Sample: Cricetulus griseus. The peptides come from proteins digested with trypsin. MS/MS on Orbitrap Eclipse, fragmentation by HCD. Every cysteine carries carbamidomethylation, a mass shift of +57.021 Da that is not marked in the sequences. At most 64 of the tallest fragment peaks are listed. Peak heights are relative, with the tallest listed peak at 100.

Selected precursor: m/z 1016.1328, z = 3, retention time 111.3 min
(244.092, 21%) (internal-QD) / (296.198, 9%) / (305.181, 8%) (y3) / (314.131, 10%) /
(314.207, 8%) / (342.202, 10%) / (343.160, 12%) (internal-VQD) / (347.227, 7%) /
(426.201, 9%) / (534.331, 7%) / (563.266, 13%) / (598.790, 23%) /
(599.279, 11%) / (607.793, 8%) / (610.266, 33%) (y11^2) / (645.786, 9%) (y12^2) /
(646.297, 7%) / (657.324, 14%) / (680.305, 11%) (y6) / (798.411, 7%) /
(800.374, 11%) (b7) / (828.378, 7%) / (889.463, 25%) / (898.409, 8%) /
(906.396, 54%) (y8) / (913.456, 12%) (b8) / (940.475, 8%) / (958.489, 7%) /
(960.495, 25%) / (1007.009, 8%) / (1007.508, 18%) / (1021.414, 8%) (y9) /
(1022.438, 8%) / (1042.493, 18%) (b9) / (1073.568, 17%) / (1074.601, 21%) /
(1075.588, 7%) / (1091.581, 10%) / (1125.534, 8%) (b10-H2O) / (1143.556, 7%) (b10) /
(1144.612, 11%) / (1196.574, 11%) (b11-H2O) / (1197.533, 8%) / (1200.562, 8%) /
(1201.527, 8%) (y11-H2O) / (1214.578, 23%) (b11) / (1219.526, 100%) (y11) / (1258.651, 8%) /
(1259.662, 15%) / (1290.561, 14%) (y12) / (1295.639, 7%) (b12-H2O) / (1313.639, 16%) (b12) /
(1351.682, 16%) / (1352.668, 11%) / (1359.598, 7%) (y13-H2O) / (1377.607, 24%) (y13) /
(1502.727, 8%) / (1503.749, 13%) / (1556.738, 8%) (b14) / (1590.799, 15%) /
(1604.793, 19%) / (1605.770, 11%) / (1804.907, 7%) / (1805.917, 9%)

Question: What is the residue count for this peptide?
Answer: Peptide length = 28 residues.

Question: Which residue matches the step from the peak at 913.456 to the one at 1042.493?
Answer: Peak-to-peak difference 129.037; matches glutamate (E), residue mass 129.043.

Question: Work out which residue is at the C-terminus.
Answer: Lysine [K].

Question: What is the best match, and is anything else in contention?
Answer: LPETETELETAVQDLSAPTDPECSQGTK
Confidence: very strong
Probable second peptide in the scan: LISLTDENALAGNEELTVK, charge 2, m/z 1015.53; its peaks: b3 314.21; y3 347.23; y8 889.46; y9 960.50; y14 1502.73